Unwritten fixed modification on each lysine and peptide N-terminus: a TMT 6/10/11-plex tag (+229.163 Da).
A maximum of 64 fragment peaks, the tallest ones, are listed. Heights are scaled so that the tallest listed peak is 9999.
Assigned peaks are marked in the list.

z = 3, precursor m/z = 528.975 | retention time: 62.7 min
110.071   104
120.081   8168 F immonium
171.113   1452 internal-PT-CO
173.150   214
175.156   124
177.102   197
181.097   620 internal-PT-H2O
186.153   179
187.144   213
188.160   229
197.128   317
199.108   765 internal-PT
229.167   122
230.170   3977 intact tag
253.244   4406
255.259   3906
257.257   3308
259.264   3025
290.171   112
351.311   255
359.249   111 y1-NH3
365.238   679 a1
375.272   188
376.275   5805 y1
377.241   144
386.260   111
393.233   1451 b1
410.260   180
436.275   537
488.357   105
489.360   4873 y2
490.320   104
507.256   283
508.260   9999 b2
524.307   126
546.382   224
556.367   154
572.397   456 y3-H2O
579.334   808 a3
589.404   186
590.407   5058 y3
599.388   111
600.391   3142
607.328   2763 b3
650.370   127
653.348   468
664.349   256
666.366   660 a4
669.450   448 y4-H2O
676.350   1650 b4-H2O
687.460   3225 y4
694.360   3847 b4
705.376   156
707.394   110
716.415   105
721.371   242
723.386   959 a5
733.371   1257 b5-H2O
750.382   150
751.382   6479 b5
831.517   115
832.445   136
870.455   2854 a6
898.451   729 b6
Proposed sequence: YDVSGFPTLK [0.99]
Theoretical neutral mass: 1583.8965 Da | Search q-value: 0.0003 | Source protein: protein disulfide-isomerase (KIW84_064444, A0A9D4WBQ9) | Species: Pisum sativum | Neutral mass: 1583.903 Da

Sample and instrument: Sample organism: Lathyrus oleraceus subsp. oleraceus. Conditions of this sample: material: seed protein isolate. Cleaved with trypsin. Instrument of acquisition: Q Exactive.